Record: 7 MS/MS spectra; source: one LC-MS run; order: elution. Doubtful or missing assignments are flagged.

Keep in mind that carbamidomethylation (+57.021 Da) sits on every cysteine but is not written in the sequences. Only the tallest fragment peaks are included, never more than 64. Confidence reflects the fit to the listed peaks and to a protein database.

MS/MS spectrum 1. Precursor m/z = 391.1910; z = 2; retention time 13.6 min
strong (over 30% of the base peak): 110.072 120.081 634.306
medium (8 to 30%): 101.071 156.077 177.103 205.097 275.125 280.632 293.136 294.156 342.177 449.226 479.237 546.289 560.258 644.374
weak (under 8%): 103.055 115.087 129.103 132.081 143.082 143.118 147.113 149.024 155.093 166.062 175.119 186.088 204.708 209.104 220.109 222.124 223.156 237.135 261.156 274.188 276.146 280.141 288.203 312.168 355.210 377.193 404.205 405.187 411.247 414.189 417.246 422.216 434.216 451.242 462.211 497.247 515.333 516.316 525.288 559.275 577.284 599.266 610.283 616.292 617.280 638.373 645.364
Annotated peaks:
mz,ion
156.077,y1+
293.136,y2+
449.226,y4+
577.284,y5+
634.306,y6+
205.097,b2+
275.125,y2-H2O+
560.258,y5-NH3+
280.632,y5-NH3++
617.280,y6-NH3+
177.103,a2+
186.088,internal-GQ
237.135,internal-VH
294.156,internal-GVH
342.177,internal-GQGV
422.216,internal-QGVH
101.071,immonium Q
110.072,immonium H
120.081,immonium F
First choice: FGQGVHH
Confidence: 0.99
Theoretical neutral mass: 780.3667 Da; Error: +0.9 ppm

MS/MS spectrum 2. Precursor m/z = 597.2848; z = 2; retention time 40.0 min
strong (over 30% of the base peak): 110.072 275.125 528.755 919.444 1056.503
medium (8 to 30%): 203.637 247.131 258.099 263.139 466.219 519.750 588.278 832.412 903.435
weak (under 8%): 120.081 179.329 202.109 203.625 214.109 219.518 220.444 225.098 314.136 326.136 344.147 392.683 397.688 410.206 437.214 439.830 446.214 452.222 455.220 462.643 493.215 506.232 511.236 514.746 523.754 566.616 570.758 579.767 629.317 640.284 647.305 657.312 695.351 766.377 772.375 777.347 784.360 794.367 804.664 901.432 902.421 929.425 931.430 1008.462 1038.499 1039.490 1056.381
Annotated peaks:
mz,ion
263.139,y2+
410.206,y3+
695.351,y5+
832.412,y6+
919.444,y7+
1056.503,y8+
528.755,y8++
275.125,b2+
784.360,b6+
392.683,b6++
931.430,b7+
466.219,b7++
514.746,b8++
901.432,y7-H2O+
902.421,y7-NH3+
1038.499,y8-H2O+
519.750,y8-H2O++
344.147,b3-H2O+
506.232,b8-NH3++
247.131,a2+
903.435,a7+
588.278,prec-H2O++
225.098,internal-HS
110.072,immonium H
120.081,immonium F
First choice: HHSHREFPF
Confidence: 0.99
Theoretical neutral mass: 1192.5526 Da; Error: +2.0 ppm

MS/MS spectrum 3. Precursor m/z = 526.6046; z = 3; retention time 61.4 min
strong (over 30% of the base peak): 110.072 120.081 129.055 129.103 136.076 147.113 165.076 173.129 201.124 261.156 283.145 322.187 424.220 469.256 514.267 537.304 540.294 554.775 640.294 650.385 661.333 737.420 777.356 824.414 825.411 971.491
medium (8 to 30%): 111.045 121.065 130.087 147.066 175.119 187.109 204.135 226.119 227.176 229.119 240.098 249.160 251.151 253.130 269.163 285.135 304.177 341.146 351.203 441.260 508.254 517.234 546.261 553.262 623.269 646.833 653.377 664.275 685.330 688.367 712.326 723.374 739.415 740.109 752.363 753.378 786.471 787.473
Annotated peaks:
mz,ion
147.113,y1+
261.156,y2+
424.220,y3+
553.262,y4+
640.294,y5+
753.378,y6+
824.414,y7+
971.491,y8+
554.775,y9++
646.833,y11++
129.103,y1-H2O+
130.087,y1-NH3+
623.269,y5-NH3+
546.261,y9-NH3++
322.187,internal-ALH
469.256,internal-ALHF
110.072,immonium H
120.081,immonium F
136.076,immonium Y
825.411,y7+ isotope
First choice: QRALHFAISEYNK at M+1
Confidence: 0.65
Other candidates: Q(deam)RALHFAISEYNK (confidence 0.25)

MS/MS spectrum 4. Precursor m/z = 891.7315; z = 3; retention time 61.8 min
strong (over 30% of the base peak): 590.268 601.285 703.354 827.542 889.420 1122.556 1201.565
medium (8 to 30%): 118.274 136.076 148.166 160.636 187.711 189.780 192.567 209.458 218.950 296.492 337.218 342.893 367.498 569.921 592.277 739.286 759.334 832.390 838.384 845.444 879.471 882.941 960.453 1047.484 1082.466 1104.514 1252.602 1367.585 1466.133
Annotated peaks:
mz,ion
590.268,y5+
703.354,y6+
832.390,y7+
889.420,y8+
960.453,y9+
1047.484,y10+
1104.514,y11+
1201.565,y12+
601.285,y12++
759.334,b6+
1082.466,b9+
592.277,y12-H2O++
838.384,b7-H2O+
1367.585,b12-H2O+
136.076,immonium Y
First choice: IYEEHSPPEESSSPGSAGELGGWDR
Confidence: 0.90
Theoretical neutral mass: 2672.1627 Da; Error: +3.7 ppm

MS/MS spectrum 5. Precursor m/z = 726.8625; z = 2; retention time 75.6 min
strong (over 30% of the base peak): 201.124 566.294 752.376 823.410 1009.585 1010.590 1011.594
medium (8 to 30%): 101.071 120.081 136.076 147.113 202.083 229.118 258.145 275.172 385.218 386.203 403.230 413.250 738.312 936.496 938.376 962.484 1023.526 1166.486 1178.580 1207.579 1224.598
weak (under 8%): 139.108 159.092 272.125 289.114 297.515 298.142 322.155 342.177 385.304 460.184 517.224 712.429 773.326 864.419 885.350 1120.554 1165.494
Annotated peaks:
mz,ion
147.113,y1+
275.172,y2+
403.230,y3+
566.294,y4+
752.376,y5+
823.410,y6+
936.496,y7+
1224.598,y10+
229.118,b2+
517.224,b5+
258.145,y2-NH3+
385.218,y3-H2O+
386.203,y3-NH3+
1207.579,y10-NH3+
298.142,b3-H2O+
201.124,a2+
202.083,internal-SN
289.114,internal-SSN
101.071,immonium Q
136.076,immonium Y
159.092,immonium W
First choice: (ac)-SVSSNLAWYQQK
Confidence: 0.95
Theoretical neutral mass: 1451.7045 Da; Error: +4.1 ppm

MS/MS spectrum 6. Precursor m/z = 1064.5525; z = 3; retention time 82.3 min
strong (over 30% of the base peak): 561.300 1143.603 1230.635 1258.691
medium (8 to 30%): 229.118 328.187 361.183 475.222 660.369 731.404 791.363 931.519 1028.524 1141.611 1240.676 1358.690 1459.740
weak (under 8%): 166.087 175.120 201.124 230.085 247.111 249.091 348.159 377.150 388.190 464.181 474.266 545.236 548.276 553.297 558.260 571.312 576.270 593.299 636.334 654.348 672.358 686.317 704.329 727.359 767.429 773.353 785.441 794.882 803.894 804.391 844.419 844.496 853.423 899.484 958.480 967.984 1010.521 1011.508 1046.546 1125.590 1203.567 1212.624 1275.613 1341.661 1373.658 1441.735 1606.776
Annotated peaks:
mz,ion
175.120,y1+
361.183,y3+
474.266,y4+
561.300,y5+
660.369,y6+
731.404,y7+
844.496,y8+
931.519,y9+
1046.546,y10+
1143.603,y11+
1230.635,y12+
1358.690,y13+
1459.740,y14+
201.124,b2+
1125.590,y11-H2O+
1212.624,y12-H2O+
1341.661,y13-NH3+
1441.735,y14-H2O+
229.118,internal-DI
328.187,internal-DIV
First choice: ISLLLWISGAYGDIVMTQSPDSLAVSLGER
Confidence: 0.90
Theoretical neutral mass: 3190.6584 Da; Error: -7.1 ppm

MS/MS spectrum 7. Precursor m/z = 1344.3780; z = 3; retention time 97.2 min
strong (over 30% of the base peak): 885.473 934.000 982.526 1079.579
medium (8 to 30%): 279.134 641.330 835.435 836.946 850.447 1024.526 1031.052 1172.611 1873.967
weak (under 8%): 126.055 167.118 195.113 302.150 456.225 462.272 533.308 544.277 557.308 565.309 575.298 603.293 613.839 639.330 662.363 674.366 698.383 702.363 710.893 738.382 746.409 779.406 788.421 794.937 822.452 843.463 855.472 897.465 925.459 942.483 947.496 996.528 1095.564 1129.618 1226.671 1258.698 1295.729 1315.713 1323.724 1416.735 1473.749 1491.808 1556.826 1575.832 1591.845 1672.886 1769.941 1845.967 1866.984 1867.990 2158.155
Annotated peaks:
mz,ion
279.134,y2+
544.277,y5+
641.330,y6+
738.382,y7+
835.435,y8+
1258.698,y12+
1315.713,y13+
1575.832,y15+
788.421,y15++
1672.886,y16+
836.946,y16++
1769.941,y17+
885.473,y17++
1866.984,y18+
934.000,y18++
982.526,y19++
1031.052,y20++
2158.155,y21+
1079.579,y21++
779.406,b8+
850.447,b9+
947.496,b10+
1172.611,b12+
1416.735,b14+
1473.749,b15+
1873.967,b19+
1867.990,b38-H2O++
822.452,a9+
1845.967,a19+
167.118,internal-PP-CO
195.113,internal-PP
302.150,internal-PFG
456.225,internal-PFGPG
462.272,internal-PPGPL
533.308,internal-PPGPLA
557.308,internal-PPPPPA
603.293,internal-PFGPGF
First choice: GPYPPGPLAPPQPFGPGFVPPPPPPPYGPGRIPPPPPAPY
Confidence: 0.99
Theoretical neutral mass: 4030.0974 Da; Error: +3.7 ppm

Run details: In terms of species, the sample is from Homo sapiens. Fragmentation mode: HCD.